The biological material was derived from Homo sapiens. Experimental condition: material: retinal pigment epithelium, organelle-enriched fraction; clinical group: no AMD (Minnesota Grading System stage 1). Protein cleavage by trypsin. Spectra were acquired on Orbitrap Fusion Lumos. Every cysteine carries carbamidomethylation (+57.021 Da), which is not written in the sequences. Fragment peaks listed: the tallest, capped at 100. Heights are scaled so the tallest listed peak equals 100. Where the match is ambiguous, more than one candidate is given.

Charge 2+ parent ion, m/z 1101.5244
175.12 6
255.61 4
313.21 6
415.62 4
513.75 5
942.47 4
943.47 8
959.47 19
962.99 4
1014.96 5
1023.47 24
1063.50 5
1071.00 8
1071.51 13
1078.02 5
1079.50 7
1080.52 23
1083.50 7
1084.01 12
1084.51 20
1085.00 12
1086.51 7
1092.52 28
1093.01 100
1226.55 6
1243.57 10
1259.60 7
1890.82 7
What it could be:
#1 RRPYGSPEGQDTMTHNSLR (90%)
Molecular formula: C90H144N32O31S
Precursor error: -2.4 ppm
Matched intensity: 58%
Backbone bonds with an ion: 5 of 18
Source protein: Polypeptide N-acetylgalactosaminyltransferase 11 (GALNT11, Q8NCW6)
Protein's organism: Homo sapiens
Neutral mass: 2201.034 Da
Labelled peaks: {"y1": 175.12, "y8": 959.47, "y18(2+)": 1023.47, "b2": 313.21, "b8": 943.47, "b11": 1243.57, "y18-NH3(2+)": 1014.96, "b11-NH3": 1226.55, "parent-H2O(2+)": 1092.52, "parent-NH3(2+)": 1093.01}